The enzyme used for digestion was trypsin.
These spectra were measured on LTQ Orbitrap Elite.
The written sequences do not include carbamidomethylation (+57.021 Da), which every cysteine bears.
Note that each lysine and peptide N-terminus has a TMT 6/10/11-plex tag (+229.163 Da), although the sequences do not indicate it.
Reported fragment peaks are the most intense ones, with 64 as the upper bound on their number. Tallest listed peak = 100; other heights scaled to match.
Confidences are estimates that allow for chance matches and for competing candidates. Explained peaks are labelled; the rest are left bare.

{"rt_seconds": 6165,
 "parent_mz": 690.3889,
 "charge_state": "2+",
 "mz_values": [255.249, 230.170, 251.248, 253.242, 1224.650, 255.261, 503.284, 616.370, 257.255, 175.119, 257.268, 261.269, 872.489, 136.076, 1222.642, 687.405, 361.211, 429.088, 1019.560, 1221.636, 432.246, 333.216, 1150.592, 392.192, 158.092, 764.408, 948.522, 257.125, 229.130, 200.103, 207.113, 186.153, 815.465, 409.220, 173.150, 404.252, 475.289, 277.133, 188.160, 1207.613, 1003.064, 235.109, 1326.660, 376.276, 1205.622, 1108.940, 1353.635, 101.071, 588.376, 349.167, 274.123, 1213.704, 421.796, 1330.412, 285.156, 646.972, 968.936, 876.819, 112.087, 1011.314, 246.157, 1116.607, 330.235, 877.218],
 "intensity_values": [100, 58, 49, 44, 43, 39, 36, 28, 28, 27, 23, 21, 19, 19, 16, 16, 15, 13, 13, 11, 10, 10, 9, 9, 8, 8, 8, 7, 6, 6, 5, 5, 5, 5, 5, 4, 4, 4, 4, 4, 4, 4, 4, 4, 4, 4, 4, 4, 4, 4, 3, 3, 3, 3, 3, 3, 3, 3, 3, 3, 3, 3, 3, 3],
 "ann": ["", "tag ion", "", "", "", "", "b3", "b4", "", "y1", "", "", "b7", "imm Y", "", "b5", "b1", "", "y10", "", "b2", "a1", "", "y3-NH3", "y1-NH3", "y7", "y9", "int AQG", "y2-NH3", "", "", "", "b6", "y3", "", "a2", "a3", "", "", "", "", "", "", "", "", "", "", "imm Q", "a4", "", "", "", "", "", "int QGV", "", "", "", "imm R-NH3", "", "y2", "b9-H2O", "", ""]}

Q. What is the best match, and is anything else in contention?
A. MAAIAQGVYAR, 0.99

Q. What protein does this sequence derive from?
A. Acyl-CoA dehydrogenase family member 11 (A0A3Q2DNG6), residues 313 to 323; the same sequence is also encoded elsewhere (other genes: 1).

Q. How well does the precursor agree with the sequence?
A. Expected m/z 690.3870; deviation +2.8 ppm.

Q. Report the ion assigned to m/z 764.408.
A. m/z 764.408 represents y7, namely the last 7 residues (AQGVYAR), charge 1+.

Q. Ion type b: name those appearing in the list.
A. b1, b2, b3, b4, b5, b6 and b7.